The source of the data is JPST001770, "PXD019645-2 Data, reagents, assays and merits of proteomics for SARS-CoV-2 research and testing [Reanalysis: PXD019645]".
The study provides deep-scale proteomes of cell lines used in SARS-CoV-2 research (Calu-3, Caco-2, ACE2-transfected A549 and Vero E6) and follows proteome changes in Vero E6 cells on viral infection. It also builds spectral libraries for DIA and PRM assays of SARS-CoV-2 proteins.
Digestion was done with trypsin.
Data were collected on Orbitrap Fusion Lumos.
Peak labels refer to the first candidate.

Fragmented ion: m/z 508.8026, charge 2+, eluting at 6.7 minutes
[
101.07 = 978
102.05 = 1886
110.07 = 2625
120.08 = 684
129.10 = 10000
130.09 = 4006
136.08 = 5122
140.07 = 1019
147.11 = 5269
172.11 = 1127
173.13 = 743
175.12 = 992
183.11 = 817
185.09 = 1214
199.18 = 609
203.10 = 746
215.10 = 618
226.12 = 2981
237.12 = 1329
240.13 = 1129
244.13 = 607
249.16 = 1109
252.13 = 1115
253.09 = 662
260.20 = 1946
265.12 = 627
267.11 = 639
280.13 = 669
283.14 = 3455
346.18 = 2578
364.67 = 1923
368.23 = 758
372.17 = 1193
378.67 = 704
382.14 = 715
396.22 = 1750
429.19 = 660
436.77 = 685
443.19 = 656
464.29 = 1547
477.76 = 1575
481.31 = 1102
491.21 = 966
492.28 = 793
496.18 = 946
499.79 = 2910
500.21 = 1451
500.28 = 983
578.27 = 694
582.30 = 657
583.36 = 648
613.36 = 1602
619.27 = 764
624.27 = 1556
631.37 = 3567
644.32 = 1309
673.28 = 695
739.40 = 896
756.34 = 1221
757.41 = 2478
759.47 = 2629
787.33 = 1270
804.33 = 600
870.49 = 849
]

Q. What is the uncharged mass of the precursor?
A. Multiplying (m/z − 1.00728) by 2 gives a neutral mass of 1015.591 Da.

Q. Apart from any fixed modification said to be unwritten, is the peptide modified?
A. No modification to report.

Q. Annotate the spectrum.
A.
| m/z | ion |
|---|---|
| 129.10 | y1-H2O |
| 147.11 | y1 |
| 130.09 | y1-NH3 |
| 631.37 | y5 |
| 499.79 | p-H2O 2+ |
| 759.47 | y6 |
| 757.41 | b7 |
| 260.20 | y2 |
| 102.05 | imm. E |
| 613.36 | y5-H2O |
| 644.32 | b6 |
| 372.17 | EEL internal |
| 240.13 | b3-H2O |
| 500.28 | p-NH3 2+ |
| 739.40 | b7-H2O |
| 870.49 | b8 |
| 368.23 | b4-H2O |
| 436.77 | y7 2+ |

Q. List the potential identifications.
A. GSLKEELLK - 99%

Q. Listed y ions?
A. y1, y2, y5, y6 and y7.

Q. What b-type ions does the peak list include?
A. b6, b7 and b8.